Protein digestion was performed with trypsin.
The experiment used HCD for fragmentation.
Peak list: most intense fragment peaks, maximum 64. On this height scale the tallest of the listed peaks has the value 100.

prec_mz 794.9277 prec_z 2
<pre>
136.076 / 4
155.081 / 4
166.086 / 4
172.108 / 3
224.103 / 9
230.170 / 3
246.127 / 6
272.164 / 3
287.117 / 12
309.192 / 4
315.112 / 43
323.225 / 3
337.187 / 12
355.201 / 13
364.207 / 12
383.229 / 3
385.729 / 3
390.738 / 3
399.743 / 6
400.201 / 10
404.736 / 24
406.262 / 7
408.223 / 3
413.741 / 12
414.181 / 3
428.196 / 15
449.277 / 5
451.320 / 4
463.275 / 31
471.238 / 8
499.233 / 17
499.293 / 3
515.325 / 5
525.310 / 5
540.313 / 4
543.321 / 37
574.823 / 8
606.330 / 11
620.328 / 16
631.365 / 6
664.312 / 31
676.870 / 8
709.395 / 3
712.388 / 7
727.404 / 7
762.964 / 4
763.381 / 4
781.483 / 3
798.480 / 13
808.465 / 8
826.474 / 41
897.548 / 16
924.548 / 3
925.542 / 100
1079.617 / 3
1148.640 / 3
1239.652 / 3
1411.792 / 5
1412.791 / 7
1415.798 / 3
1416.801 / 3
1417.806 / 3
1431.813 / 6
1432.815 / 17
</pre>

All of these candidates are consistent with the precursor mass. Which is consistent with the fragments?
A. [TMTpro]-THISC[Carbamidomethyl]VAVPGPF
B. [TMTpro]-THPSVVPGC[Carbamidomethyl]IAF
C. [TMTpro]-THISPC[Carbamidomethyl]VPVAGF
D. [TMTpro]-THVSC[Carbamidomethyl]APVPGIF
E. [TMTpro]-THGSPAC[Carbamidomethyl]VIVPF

Answer: B, [TMTpro]-THPSVVPGC[Carbamidomethyl]IAF. Matched b and y fragment ions: 4 for A, 15 for B, 4 for C, 4 for D and 4 for E.

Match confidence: confident
Annotated peaks: 166.09 (y_1), 664.31 (y_6), 763.38 (y_7), 406.26 (b_1), 543.32 (b_2), 727.40 (b_4), 826.47 (b_5), 925.54 (b_6), 463.28 (b_6++), 1079.62 (b_8), 540.31 (b_8++), 1239.65 (b_9), 620.33 (b_9++), 676.87 (b_10++), 712.39 (b_11++), 525.31 (b_2-H2O), 709.40 (b_4-H2O), 808.47 (b_5-H2O), 515.33 (a_2), 798.48 (a_5), 897.55 (a_6), 155.08 (internal PG), 315.11 (internal PGC[Carbamidomethyl]), 383.23 (internal PSVV), 414.18 (internal VPGC[Carbamidomethyl]), 428.20 (internal PGC[Carbamidomethyl]I), 499.23 (internal PGC[Carbamidomethyl]IA)